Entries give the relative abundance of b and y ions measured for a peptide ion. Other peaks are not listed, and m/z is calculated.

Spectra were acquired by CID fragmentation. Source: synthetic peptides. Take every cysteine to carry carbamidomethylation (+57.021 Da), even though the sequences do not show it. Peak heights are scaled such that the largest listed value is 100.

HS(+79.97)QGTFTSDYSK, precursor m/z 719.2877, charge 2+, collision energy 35
[234.145]=18 y2
[305.065]=35 b2
[397.208]=100 y3
[420.158]=2 b7^2
[424.195]=3 y7^2
[433.123]=7 b3
[463.674]=3 b8^2
[490.145]=10 b4
[503.230]=1 y9^2
[512.235]=20 y4
[591.192]=12 b5
[599.267]=43 y5
[646.235]=11 b11^2
[650.758]=6 y11^2
[700.315]=56 y6
[738.261]=8 b6
[839.308]=10 b7
[847.383]=48 y7
[926.340]=3 b8
[948.431]=20 y8
[1005.452]=65 y9
[1041.367]=65 b9
[1133.511]=42 y10
[1204.431]=17 b10
[1291.463]=8 b11
[1300.509]=31 y11

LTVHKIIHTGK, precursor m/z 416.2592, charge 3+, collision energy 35
[147.113]=2 y1
[204.134]=2 y2
[215.139]=20 b2
[221.624]=4 y4^2
[278.166]=5 y5^2
[290.184]=1 b5^2
[305.182]=11 y3
[314.207]=2 b3
[334.708]=7 y6^2
[346.726]=7 b6^2
[398.756]=32 y7^2
[403.268]=11 b7^2
[442.241]=21 y4
[451.266]=4 b4
[467.285]=40 y8^2
[471.798]=7 b8^2
[516.819]=100 y9^2
[522.322]=6 b9^2
[550.832]=21 b10^2
[555.325]=16 y5
[567.343]=61 y10^2
[579.361]=7 b5
[668.409]=12 y6
[692.445]=4 b6
[796.504]=12 y7
[805.529]=2 b7

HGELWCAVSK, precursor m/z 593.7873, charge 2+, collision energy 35
[195.088]=17 b2
[234.145]=25 y2
[312.150]=3 b5^2
[324.130]=17 b3
[333.213]=10 y3
[375.684]=3 y6^2
[392.166]=7 b6^2
[404.250]=13 y4
[437.214]=23 b4
[477.219]=3 b8^2
[496.747]=1 y8^2
[520.735]=12 b9^2
[525.258]=3 y9^2
[564.281]=22 y5
[623.294]=19 b5
[750.360]=42 y6
[783.324]=16 b6
[854.361]=33 b7
[863.444]=43 y7
[953.430]=67 b8
[992.487]=45 y8
[1040.462]=26 b9
[1049.508]=100 y9

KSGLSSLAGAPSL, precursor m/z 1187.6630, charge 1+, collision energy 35
[473.272]=1 b5
[560.304]=1 b6
[673.388]=6 b7
[715.398]=2 y8
[744.425]=14 b8
[801.446]=7 b9
[872.484]=100 b10
[969.536]=3 b11
[972.536]=3 y11
[1056.568]=32 b12
[1059.568]=2 y12

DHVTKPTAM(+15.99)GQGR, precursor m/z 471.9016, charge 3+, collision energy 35
[253.093]=100 b2
[352.162]=40 b3
[531.772]=40 y10^2
[581.304]=100 b5

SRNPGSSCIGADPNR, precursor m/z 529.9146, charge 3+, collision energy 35
[193.611]=2 y3^2
[228.122]=4 b4^2
[244.140]=3 b2
[251.124]=2 y4^2
[300.148]=2 b6^2
[315.154]=8 y6^2
[343.664]=1 b7^2
[358.183]=4 b3
[371.696]=11 y7^2
[386.215]=22 y3
[423.680]=21 b8^2
[451.711]=6 y8^2
[480.222]=100 b9^2
[495.227]=10 y9^2
[501.242]=23 y4
[508.733]=26 b10^2
[512.258]=28 b5
[544.251]=19 b11^2
[572.279]=17 y5
[599.290]=4 b6
[601.765]=18 b12^2
[615.780]=9 y12^2
[629.300]=95 y6
[672.802]=1 y13^2
[686.322]=7 b7
[707.312]=3 b14^2
[742.384]=15 y7
[846.352]=9 b8
[902.415]=5 y8
[959.436]=5 b9

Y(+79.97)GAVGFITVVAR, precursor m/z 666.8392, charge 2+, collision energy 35
[246.156]=9 y2
[301.058]=14 b2
[345.224]=26 y3
[372.096]=32 b3
[444.293]=14 y4
[471.164]=21 b4
[516.814]=2 y10^2
[528.185]=9 b5
[545.341]=40 y5
[658.425]=40 y6
[675.254]=8 b6
[788.338]=25 b7
[805.493]=12 y7
[862.515]=100 y8
[889.386]=5 b8
[961.583]=25 y9
[988.454]=17 b9
[1032.620]=1 y10
[1087.522]=13 b10
[1158.559]=5 b11